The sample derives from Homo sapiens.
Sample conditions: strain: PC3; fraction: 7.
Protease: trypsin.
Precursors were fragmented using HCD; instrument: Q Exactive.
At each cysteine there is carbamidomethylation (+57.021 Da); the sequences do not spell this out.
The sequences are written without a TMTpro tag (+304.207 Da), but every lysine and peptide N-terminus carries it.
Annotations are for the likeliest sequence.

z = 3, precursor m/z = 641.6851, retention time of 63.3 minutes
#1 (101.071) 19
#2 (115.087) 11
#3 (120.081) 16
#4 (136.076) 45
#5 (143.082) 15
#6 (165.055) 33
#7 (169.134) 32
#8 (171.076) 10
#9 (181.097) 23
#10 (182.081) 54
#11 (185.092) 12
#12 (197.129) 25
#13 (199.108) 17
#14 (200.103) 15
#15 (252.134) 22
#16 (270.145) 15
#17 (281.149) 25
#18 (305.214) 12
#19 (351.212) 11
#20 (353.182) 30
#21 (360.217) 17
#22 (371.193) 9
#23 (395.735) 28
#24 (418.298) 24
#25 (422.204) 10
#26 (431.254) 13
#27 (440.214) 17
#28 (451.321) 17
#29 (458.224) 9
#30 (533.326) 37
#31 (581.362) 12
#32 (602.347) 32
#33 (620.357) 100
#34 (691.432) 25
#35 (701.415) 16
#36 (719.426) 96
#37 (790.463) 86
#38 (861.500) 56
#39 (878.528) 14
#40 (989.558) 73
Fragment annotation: Imm-Q 101.071, int. AA-CO 115.087, Imm-Y 136.076, int. AA 143.082, int. PV-CO 169.134, int. PT-H2O 181.097, y1 182.081, int. SP 185.092, int. PV 197.129, int. PT 199.108, int. AQ 200.103, int. PTA-H2O 252.134, int. PTA 270.145, y2 281.149, cleaved tag 305.214, int. PTAT 371.193, b1 418.298, int. PTATS 458.224, b2 533.326, b3-H2O 602.347, b3 620.357, a4 691.432, b4-H2O 701.415, b4 719.426, b5 790.463, b6 861.500, b7 989.558
First choice: IDSVAAQPTATSPVVY (prob. 99%)
Mods: only the fixed ones
Formula: C80[13C]7H140N18[15N]2O28
Theoretical neutral mass: 1922.0321 Da
Precursor mass error: +0.7 ppm
Intensity explained: 80%
Cleavages seen: 9 of 15
Protein: Nuclear pore complex protein Nup153 (NUP153, P49790)
Taxon: Homo sapiens